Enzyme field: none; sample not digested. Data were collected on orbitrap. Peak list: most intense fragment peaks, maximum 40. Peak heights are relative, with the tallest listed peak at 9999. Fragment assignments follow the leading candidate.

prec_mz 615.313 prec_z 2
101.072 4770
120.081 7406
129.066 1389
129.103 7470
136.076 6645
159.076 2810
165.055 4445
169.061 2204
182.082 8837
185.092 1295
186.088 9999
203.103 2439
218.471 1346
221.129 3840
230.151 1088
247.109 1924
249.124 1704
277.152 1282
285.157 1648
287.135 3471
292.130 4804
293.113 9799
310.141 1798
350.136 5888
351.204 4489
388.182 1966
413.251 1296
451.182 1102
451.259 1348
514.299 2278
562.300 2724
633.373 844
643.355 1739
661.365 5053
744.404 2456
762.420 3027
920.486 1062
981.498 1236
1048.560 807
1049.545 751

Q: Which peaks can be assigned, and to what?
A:
ion	m/z
imm Q	101.072
imm F	120.081
imm Y	136.076
int(TG)	159.076
y(1)+	182.082
int(TT-H2O)	185.092
int(GQ)	186.088
int(TT)	203.103
a(2)+	221.129
int(TK)	230.151
b(2)+	249.124
int(GQV)	285.157
int(TGQ)	287.135
y(2)-H2O+	292.130
y(2)-NH3+	293.113
y(2)+	310.141
y(3)-NH3+	350.136
int(TTGQ)	388.182
int(KGQV)	413.251
y(4)-NH3+	451.182
b(5)+	562.300
a(6)+	633.373
b(6)-H2O+	643.355
b(6)+	661.365
b(7)-H2O+	744.404
b(7)+	762.420
b(9)+	920.486
y(9)+	981.498

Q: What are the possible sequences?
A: FTKGQVTTGQY
Probability: 99%

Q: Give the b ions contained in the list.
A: b2, b5, b6, b7 and b9.

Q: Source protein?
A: Hypoxia-inducible factor 1-alpha (HIF1A, Q16665), residues 295 to 305.

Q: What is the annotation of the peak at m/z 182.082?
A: The peak at m/z 182.082 is y(1)+: the last residue (Y), charge 1+.